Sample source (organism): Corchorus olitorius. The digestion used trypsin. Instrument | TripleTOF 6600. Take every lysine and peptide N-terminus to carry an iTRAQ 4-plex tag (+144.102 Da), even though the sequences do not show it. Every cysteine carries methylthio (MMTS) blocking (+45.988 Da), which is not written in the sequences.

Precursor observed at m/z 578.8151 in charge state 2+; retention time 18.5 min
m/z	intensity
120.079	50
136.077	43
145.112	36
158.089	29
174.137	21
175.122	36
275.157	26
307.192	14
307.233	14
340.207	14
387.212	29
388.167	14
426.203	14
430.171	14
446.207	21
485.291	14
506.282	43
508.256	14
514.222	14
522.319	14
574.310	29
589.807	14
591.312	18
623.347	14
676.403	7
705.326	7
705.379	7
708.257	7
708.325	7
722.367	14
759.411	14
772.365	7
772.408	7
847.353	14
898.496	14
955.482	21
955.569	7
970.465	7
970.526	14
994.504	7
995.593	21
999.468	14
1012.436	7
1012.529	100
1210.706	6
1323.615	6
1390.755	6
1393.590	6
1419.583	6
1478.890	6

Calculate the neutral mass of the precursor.
It is 1155.616 Da, since (m/z − 1.00728) × 2 gives that value.

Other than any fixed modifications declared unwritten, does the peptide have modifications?
None to report.

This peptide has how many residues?
9 residues in total.

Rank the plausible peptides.
GGQFTSFIR
Reliability: 99%

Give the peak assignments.
175.122 -> y1, 623.347 -> y5, 898.496 -> y7, 955.482 -> y8, 387.212 -> b3, 722.367 -> b6, 158.089 -> y1-NH3, 705.326 -> b6-NH3, 174.137 -> a1, 120.079 -> imm F, 145.112 -> cleaved tag

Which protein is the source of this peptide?
FAS1 domain-containing protein (COLO4_27041, A0A1R3HT19), residues 43 to 51.